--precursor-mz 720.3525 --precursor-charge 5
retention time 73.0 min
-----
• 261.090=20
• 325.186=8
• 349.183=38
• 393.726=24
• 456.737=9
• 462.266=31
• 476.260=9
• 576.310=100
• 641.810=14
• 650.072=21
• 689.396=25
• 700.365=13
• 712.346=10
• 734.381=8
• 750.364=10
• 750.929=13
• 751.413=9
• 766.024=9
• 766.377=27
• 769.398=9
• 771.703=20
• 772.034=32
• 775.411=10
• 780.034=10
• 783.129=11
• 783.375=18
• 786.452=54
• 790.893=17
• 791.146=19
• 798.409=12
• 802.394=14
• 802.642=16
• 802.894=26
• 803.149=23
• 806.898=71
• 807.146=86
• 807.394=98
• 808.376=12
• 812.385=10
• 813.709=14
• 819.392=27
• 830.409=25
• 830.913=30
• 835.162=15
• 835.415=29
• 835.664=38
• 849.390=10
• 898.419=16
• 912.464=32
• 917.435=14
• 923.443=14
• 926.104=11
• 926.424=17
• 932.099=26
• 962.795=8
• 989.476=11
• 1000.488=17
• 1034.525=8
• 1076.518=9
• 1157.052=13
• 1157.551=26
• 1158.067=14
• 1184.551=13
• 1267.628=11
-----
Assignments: y3 at 349.183, y4 at 462.266, y5 at 576.310, y6 at 689.396, y7 at 786.452, y7²⁺ at 393.726, y9 at 1034.525, y13²⁺ at 766.377, y15²⁺ at 830.409, y16²⁺ at 923.443, y18²⁺ at 1000.488, y21²⁺ at 1157.052, y21³⁺ at 771.703, y26³⁺ at 962.795, b2 at 261.090, y13-CH4SO²⁺ at 734.381, y15-CH4SO²⁺ at 798.409, b12-H2O at 1267.628, b15-H2O²⁺ at 790.893, b16-H2O²⁺ at 819.392, b19-H2O²⁺ at 989.476, int. PLN at 325.186, int. PGALH at 476.260, y21³⁺ 13C at 772.034, y15²⁺ 13C at 830.913, y21²⁺ 13C at 1157.551
Leading candidate: EMLPGALHGELHPSEGPWGAPREDM[Oxidation]TPLNLSSR
Confidence in the match: 0.90
Mods: oxidation on M25; Molecular formula: C155H241N45O50S2; Monoisotopic mass: 3596.7140 Da; Mass error: +3.4 ppm; Matched intensity: 44%; Protein: Protein Wiz (WIZ, O95785)

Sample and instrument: Sample species: Homo sapiens. Digestion: trypsin. Precursors were fragmented using HCD.